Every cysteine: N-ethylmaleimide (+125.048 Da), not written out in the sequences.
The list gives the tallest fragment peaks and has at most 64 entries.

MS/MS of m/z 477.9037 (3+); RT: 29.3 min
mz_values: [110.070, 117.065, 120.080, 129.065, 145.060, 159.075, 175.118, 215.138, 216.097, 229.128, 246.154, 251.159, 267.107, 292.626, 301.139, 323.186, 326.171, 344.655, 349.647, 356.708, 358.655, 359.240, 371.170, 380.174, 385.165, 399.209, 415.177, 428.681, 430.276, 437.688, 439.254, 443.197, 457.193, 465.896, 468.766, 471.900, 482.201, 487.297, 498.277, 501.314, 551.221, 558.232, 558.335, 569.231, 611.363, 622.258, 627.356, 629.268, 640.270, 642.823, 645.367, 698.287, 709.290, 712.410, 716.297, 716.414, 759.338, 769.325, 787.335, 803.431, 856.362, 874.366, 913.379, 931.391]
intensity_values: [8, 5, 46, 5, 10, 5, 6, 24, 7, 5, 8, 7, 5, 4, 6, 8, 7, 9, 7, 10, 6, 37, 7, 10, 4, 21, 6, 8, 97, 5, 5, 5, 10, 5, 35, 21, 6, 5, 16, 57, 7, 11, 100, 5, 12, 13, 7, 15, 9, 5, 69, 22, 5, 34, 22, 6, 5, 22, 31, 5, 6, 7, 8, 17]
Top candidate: FGSHQ[Deamidated]ASASGAALRA, 0.95
Molecular formula: C60H94N20O21
Monoisotopic mass: 1430.6902 Da
Precursor mass error: -0.7 ppm
Intensity explained: 73%
Cleavages seen: 10 of 14
Neutral mass: 1430.689 Da
Identified fragments: immonium H (110.070) | int(GS-CO) (117.065) | immonium F (120.080) | int(GA) (129.065) | int(GS) (145.060) | int(AS) (159.075) | int(ASG) (216.097) | y2-NH3 (229.128) | y2 (246.154) | y5 2+ (251.159) | int(HQ[Deamidated]) (267.107) | y7 2+ (323.186) | b7-H2O 2+ (349.647) | b7 2+ (358.655) | y3 (359.240) | b8-H2O 2+ (385.165) | b9-H2O 2+ (428.681) | y4 (430.276) | b9 2+ (437.688) | b10-H2O 2+ (457.193) | precursor-H2O 3+ (471.900) | y5 (501.314) | b5 (558.232) | y6 (558.335) | y7-H2O (627.356) | b6 (629.268) | y14 2+ (642.823) | y7 (645.367) | b7-H2O (698.287) | b7 (716.297) | y8 (716.414) | a8 (759.338) | b8-H2O (769.325) | b8 (787.335) | y9 (803.431) | b9-H2O (856.362) | b9 (874.366) | b10-H2O (913.379) | b10 (931.391)

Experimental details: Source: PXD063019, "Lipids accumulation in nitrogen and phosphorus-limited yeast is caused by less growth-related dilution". The study's record names Yarrowia lipolytica and Rhodotorula toruloides. Protease for the digest: trypsin. Fragmentation by HCD.